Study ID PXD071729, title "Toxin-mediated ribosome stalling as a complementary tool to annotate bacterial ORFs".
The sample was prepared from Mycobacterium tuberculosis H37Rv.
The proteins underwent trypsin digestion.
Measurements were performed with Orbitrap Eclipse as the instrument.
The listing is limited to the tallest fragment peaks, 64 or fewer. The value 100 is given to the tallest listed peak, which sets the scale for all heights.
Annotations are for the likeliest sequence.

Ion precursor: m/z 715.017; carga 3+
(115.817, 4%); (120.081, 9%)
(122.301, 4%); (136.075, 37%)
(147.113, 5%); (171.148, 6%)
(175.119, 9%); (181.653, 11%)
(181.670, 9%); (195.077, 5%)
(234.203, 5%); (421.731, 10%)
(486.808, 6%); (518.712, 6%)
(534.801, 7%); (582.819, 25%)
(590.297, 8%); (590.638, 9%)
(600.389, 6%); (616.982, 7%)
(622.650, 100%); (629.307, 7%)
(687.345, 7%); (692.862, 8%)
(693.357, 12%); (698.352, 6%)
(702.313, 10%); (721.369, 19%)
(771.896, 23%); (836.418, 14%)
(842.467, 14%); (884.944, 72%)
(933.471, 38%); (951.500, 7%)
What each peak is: y1 at 175.119, y7 at 842.467, y10^2 at 582.819, y12^2 at 692.862, y13^2 at 721.369, y14^2 at 771.896, y15^2 at 836.418, y16^2 at 884.944, y17^2 at 933.471, y17^3 at 622.650, b7 at 702.313, imm(Y) at 136.075, y12^2+i at 693.357
Shortlist:
1) GGYPPETGGYPPQPGYPRPR (90%)
Intensity explained: 73%
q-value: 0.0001
From protein: FHA domain-containing protein FhaA (fhaA, P71590)
Position in protein: 200-219
Neutral mass: 2142.029 Da
Residues whose order the peaks leave open: G1-Y3, G9-Y10, P11-Q13, P14-P19